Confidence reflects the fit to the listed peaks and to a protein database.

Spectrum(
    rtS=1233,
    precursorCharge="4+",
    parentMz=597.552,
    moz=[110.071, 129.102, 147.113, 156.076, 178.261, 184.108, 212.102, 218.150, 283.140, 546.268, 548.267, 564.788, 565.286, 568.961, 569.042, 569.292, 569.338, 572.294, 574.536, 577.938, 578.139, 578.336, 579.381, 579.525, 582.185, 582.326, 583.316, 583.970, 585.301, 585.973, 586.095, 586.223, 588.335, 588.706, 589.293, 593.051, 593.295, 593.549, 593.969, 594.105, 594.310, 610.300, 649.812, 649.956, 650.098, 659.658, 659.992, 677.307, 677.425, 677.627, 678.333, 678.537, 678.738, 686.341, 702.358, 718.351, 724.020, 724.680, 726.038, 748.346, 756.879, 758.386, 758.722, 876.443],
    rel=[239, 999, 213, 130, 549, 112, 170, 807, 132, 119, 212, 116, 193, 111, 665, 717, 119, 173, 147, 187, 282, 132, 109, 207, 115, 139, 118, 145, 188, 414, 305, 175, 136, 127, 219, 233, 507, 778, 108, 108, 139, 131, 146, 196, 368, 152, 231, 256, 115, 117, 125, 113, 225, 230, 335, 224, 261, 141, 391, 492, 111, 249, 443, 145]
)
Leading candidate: NPAKNRDASTLQSQKAEGTGDAK
Probability: 0.99
Competing matches: none close
Modified residues: none
Chemical formula: C96H163N33O38
Calculated monoisotopic mass: 2386.1837 Da
Explained intensity: 55%
Backbone bonds with an ion: 12 of 22
Protein's organism: Homo sapiens
Neutral mass: 2386.179 Da
Stretches of unproven order: N5-L11, S13-Q14, G18-D21
Ions assigned: y1-H2O (129.10); y1 (147.11); a2 (184.11); b2 (212.10); y2 (218.15); b3 (283.14); y11^2+ (546.27); y6 (548.27); y22^4+ (569.04); y22^4+ 13C (569.29); precursor-H2O^4+ (593.05); precursor-NH3^4+ (593.30); precursor-NH3^4+ 13C (593.55); y12^2+ (610.30); y19^3+ (659.66); y19^3+ 13C (659.99); y7 (677.31); y20^3+ (702.36); b21^3+ (724.02); y21^3+ (726.04); y8 (748.35); y22^3+ (758.39); y22^3+ 13C (758.72); y9 (876.44)

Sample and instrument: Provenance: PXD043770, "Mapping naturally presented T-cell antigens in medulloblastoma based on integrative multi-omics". Species of origin: Homo sapiens. Recorded for this sample: material: brain tumor tissue; clinical group: medulloblastoma; extract: HLA class II immunoprecipitation (Tü39 and L243). Prep note: protease digestion skipped. For these measurements the instrument was Orbitrap Fusion Lumos and fragmentation was done by HCD.